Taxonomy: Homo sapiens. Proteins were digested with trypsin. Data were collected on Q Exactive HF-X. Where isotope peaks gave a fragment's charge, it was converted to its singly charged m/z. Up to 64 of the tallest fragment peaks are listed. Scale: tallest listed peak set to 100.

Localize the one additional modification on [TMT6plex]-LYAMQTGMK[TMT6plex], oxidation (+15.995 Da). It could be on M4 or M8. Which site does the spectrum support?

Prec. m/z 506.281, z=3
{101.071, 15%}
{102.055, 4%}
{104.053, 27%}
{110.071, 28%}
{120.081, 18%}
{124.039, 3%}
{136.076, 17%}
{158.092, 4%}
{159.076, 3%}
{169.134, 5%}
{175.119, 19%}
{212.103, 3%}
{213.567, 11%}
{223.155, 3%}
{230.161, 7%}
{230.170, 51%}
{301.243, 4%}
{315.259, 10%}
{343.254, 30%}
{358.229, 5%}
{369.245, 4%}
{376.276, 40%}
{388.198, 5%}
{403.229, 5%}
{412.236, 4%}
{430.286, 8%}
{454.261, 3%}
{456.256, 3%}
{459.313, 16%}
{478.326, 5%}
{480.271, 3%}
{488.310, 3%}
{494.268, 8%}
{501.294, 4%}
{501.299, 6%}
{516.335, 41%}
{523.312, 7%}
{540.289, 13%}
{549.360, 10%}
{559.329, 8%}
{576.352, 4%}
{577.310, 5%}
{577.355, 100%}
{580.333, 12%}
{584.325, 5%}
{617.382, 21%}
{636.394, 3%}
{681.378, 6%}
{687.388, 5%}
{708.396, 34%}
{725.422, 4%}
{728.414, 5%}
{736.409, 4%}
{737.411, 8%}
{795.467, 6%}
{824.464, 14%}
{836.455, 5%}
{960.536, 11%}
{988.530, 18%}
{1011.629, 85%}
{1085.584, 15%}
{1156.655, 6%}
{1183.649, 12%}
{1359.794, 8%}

ion(s): y2 at 523.312, y3 at 580.333 and b4 at 708.396 | fits: M8 | does not fit: M4. So it is M8: [TMT6plex]-LYAMQTGM[Oxidation]K[TMT6plex].

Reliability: 0.99
Matched peaks: 101.071 -> Q immonium, 104.053 -> M immonium, 136.076 -> Y immonium, 230.170 -> tag ion, 315.259 -> a1, 343.254 -> b1, 376.276 -> y1, 459.313 -> y2-CH4SO, 478.326 -> a2, 488.310 -> b2-H2O, 516.335 -> y3-CH4SO, 523.312 -> y2, 549.360 -> a3, 577.355 -> b3, 580.333 -> y3, 617.382 -> y4-CH4SO, 681.378 -> y4, 708.396 -> b4, 836.455 -> b5